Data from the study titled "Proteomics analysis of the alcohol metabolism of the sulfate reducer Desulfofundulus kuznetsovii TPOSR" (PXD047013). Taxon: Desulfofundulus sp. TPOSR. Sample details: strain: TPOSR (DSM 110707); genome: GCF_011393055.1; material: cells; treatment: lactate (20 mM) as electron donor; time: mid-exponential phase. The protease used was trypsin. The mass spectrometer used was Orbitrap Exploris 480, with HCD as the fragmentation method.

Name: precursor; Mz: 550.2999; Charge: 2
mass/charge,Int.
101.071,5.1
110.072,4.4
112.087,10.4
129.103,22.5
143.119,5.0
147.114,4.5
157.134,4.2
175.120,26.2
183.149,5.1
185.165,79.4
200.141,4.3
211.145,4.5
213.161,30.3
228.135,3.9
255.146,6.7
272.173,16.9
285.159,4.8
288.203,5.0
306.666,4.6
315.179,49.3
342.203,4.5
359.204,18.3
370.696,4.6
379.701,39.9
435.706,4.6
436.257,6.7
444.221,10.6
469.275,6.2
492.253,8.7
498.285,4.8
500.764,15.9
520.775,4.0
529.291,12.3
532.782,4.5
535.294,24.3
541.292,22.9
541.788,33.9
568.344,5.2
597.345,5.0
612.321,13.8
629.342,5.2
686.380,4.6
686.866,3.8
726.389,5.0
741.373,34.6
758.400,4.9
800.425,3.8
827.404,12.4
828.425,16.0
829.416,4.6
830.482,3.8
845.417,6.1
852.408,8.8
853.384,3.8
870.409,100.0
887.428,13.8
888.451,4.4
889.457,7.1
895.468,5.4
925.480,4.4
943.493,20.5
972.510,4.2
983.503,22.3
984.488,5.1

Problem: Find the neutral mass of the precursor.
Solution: 1098.585 Da, the result of (m/z minus 1.00728) times 2.

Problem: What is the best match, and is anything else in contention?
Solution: {"VIEENRSPR": "near certain, 99%"}

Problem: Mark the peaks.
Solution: 175.12 is y1; 272.17 is y2; 359.20 is y3; 629.34 is y5; 315.18 is y5²⁺; 758.40 is y6; 379.70 is y6²⁺; 887.43 is y7; 444.22 is y7²⁺; 500.76 is y8²⁺; 213.16 is b2; 342.20 is b3; 828.43 is b7; 925.48 is b8; 255.15 is y2-NH3; 498.29 is y4-NH3; 612.32 is y5-NH3; 306.67 is y5-NH3²⁺; 741.37 is y6-NH3; 370.70 is y6-H2O²⁺; 870.41 is y7-NH3; 435.71 is y7-NH3²⁺; 983.50 is y8-NH3; 492.25 is y8-NH3²⁺; 185.17 is a2; 800.43 is a7; 541.29 is prec-H2O²⁺; 541.79 is prec-NH3²⁺; 112.09 is Imm-R-NH3

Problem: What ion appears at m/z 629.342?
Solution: m/z 629.342 is assigned as y5, that is, the last 5 residues (NRSPR), charge 1+.

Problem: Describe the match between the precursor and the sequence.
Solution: The theoretical value, m/z 550.2964, yields a relative error of +6.4 ppm.

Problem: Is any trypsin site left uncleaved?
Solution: Uncut after R6; total 1.

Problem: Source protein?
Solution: Aspartate aminotransferase (SAMN02745219_03141, A0A1M6LFM0, Desulfofundulus thermosubterraneus), residues 211 to 219.